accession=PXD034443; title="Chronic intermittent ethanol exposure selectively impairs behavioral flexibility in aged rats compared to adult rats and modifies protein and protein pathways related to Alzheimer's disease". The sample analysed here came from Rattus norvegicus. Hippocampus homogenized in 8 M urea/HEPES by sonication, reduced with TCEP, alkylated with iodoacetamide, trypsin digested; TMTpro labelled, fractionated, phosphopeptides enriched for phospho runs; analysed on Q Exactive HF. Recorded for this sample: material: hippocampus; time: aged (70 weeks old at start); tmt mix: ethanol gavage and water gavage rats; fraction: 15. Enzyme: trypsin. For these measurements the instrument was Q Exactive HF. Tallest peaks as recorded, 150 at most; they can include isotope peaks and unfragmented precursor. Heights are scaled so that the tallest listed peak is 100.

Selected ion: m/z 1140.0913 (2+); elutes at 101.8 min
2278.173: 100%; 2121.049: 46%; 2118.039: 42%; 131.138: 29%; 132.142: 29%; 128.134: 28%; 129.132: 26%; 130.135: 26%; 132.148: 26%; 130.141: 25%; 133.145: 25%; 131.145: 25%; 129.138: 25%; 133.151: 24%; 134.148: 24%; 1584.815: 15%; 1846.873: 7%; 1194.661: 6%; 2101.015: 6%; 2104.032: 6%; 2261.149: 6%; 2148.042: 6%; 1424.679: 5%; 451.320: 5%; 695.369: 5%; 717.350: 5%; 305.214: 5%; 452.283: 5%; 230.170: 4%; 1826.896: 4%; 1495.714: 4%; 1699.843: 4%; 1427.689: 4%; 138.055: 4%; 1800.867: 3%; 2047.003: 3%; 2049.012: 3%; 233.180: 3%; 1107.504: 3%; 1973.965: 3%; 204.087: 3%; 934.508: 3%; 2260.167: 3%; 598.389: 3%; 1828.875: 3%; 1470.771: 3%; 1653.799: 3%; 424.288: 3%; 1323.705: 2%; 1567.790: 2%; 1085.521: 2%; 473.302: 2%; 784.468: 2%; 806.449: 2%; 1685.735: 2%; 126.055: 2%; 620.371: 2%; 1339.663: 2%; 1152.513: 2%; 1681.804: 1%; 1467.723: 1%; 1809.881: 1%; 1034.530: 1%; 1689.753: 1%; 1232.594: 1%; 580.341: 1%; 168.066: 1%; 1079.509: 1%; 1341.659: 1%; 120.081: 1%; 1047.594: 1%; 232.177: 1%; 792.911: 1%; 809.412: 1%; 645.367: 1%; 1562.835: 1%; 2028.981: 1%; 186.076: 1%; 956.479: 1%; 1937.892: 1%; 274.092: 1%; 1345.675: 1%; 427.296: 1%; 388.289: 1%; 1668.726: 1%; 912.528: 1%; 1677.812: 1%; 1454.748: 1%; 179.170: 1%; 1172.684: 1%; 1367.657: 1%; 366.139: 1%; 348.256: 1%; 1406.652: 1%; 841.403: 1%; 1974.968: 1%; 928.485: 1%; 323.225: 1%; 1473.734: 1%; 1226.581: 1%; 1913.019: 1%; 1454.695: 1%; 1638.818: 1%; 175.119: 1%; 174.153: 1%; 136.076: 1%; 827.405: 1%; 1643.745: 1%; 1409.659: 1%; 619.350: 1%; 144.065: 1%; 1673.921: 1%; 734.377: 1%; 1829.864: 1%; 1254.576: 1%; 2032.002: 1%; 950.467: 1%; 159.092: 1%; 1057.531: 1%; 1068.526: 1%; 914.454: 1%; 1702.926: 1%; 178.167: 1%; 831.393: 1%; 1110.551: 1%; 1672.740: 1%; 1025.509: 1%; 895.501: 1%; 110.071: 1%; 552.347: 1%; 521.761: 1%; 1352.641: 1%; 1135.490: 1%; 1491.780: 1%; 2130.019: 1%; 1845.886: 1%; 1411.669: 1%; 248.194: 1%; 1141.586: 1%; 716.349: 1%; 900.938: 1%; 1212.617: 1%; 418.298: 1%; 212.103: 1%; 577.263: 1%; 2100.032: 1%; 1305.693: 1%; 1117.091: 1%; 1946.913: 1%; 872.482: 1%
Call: unknown
Measured neutral mass: 2278.168 Da